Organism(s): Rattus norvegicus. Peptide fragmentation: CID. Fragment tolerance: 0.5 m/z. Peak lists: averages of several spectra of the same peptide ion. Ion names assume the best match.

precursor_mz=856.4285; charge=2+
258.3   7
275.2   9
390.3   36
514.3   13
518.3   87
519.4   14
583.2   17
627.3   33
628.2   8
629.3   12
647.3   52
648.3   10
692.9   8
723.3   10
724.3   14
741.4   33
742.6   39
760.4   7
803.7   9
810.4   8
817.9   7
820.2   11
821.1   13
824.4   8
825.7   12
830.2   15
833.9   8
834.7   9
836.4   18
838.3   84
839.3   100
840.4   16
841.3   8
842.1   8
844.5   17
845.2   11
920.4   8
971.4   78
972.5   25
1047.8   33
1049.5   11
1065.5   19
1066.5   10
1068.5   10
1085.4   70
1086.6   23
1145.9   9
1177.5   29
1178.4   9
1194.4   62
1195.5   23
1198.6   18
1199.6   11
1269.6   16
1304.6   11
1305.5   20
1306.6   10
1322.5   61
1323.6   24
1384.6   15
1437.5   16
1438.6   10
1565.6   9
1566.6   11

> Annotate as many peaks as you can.
y2 +QK at 275.2 | y3 +D at 390.3 | y5 +GA at 518.3 | y6 +E at 647.3 | y7 +L at 760.4 | y9 +NP at 971.4 | y10 +N at 1085.4 | y11 +L at 1198.6 | y12 +A at 1269.6 | y13 +D at 1384.6 | y13²⁺ at 692.9 | y14²⁺ +V at 742.6 | b5 at 514.3 | b6 +L at 627.3 | b7 +N at 741.4 | b10 +NPL at 1065.5 | b11 +E at 1194.4 | b13 +GA at 1322.5 | b14 +D at 1437.5 | b15 +Q at 1565.6 | y2-NH3 at 258.3 | y6-H2O at 629.3 | y10-NH3 at 1068.5 | b7-H2O at 723.3 | b7-NH3 at 724.3 | b8-NH3 at 838.3 | b11-NH3 at 1177.5 | b13-H2O at 1304.6 | b13-NH3 at 1305.5 | y5 13C at 519.4 | b6 13C at 628.2 | y6 13C at 648.3 | y9 13C at 972.5 | b10 13C at 1066.5 | y10 13C at 1086.6 | b11-NH3 13C at 1178.4 | b11 13C at 1195.5 | y11 13C at 1199.6 | b13-NH3 13C at 1306.6 | b13 13C at 1323.6 | b14 13C at 1438.6

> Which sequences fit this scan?
DIVDALNNPLEGADQK, probability 0.99

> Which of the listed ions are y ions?
y2, y3, y5, y6, y7, y9, y10, y11, y12, y13 and y14.